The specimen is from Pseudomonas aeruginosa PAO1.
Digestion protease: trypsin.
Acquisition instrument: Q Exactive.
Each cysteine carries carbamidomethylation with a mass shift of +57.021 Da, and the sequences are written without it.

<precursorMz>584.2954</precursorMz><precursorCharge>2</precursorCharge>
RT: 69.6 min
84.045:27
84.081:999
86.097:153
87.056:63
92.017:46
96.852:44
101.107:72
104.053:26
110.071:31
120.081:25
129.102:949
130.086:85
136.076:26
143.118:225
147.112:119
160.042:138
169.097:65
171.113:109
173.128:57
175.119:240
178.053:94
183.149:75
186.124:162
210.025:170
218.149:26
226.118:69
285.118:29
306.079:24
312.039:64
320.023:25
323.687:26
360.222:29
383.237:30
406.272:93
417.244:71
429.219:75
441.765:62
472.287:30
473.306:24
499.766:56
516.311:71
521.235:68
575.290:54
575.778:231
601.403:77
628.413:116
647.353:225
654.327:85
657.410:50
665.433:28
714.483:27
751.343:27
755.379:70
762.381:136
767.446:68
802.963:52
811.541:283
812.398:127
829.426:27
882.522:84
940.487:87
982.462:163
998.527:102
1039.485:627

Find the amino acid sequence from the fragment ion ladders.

A neutral mass of 1166.576 Da follows from the precursor at m/z 584.2954 with charge 2+.

From the C-terminus, the y series, with water plus one proton (19.018) as its origin:
y1 175.119: +156.101 = R
y3 417.244: +242.125 = tentatively E + L/I, or K + N, order unknown
y4 516.311: +99.067 = V
y5 647.353: +131.042 = M
y6 762.381: +115.028 = D
y8 982.462: +220.081 = tentatively G + Y, order unknown
y9 1039.485: +57.023 = G
Mass difference, last y ion to MH+: 128.10 = K

The b series is read from the N-terminus and starts from a proton (1.007):
b2 186.124: +185.117 = tentatively G + K, order unknown
b? 521.235: +335.111 = a gap, left open
b? 751.343: +230.108 = tentatively E + T, or M + V, order unknown
Remainder from the last b ion to MH+ minus water: 398.23 = a gap, left open

Combined: KG[gap 220.081]DMV[gap 242.125]R. These steps give only the mass of each gap.

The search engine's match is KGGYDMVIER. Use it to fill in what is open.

Gap 220.081 -> GY (220.085)
Gap 242.125 -> IE (242.127)
Whole peptide: calculated 1166.575 Da, measured 1166.576.

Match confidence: very high
Explained peaks:
175.119 → y1+ +R
417.244 → y3+ +IE
516.311 → y4+ +V
647.353 → y5+ +M
762.381 → y6+ +D
982.462 → y8+ +GY
1039.485 → y9+ +G
186.124 → b2+ +KG
521.235 → b5+ +GYD
751.343 → b7+ +MV
169.097 → b2-NH3+
226.118 → b3-NH3+
101.107 → a1+
575.290 → precursor-H2O++
575.778 → precursor-NH3++
84.045 → imm. E-H2O
84.081 → imm. K-NH3
86.097 → imm. L/I
104.053 → imm. M
136.076 → imm. Y
Another precursor seems to contribute: TGRNPQTGKPIKIAAAK (3+), giving y1+ 147.112, y2+ 218.149, y4+ 360.222, b4+ 429.219, y5+ 473.306, y6+ 601.403, b6+ 654.327, y7+ 714.483, b7+ 755.379, y8+ 811.541, b8+ 812.398